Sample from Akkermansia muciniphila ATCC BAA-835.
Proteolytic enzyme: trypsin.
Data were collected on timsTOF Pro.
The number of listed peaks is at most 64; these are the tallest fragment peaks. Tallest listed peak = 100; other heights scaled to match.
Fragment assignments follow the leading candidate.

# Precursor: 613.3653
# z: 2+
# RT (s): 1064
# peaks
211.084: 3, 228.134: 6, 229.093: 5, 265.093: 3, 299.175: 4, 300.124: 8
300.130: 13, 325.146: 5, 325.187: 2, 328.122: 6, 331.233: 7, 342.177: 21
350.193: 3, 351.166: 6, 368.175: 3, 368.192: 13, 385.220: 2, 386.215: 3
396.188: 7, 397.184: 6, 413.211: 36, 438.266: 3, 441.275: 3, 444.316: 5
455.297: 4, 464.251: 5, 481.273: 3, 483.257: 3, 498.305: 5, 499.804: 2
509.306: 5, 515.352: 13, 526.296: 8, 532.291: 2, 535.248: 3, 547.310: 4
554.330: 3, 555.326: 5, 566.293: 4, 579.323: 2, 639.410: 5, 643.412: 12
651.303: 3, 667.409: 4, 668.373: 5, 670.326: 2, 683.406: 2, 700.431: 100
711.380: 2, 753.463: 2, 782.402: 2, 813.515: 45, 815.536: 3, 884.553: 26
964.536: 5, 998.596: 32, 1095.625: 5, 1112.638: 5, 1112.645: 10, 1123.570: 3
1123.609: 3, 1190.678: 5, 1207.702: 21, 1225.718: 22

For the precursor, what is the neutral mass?
Taking the proton mass 1.00728 off the m/z and then multiplying by 2 gives 1224.716 Da.

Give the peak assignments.
228.134: b2; 229.093: internal NN; 300.130: internal NNA; 325.146: b3-NH3; 331.233: y3; 342.177: b3; 385.220: a4; 396.188: b4-NH3; 413.211: b4; 444.316: y4; 498.305: a5; 499.804: y10 2+; 515.352: y5; 526.296: b5; 566.293: b6-NH3; 643.412: y6; 683.406: y7-NH3; 700.431: y7; 711.380: b7; 813.515: y8; 884.553: y9; 998.596: y10; 1112.645: y11; 1225.718: precursor

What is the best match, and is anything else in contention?
INNALGQALLAK (0.99)

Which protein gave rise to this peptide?
Tryptophan synthase beta chain (trpB, B2ULG9), residues 86 to 97.

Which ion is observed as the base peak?
m/z 700.431, ion y7, the last 7 residues (GQALLAK), charge 1+.